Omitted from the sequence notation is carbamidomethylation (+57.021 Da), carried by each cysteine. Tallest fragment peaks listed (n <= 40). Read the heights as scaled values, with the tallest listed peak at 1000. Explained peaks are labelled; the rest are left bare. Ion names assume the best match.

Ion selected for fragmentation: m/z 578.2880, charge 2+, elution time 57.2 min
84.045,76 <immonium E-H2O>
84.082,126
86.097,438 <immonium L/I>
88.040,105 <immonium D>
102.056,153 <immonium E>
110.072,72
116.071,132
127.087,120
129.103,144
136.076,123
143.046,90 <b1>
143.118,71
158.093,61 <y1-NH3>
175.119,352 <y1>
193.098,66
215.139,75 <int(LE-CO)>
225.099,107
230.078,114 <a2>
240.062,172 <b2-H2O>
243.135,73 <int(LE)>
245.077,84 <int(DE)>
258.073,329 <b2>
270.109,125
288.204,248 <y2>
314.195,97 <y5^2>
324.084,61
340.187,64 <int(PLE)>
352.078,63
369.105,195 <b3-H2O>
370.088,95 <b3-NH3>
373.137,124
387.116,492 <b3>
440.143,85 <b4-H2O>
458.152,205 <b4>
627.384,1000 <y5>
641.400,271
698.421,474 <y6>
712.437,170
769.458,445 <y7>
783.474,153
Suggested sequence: (fo)-NDEAAPLELR
ID confidence: more likely than not

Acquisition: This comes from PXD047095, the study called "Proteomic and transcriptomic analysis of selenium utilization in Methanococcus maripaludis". The material is from Methanococcus maripaludis. Sample conditions: strain: JJ (DSM 2067); genome: CP026606; material: cells; medium: McSe medium. Enzyme: trypsin. Spectra from Q Exactive, fragmentation method HCD.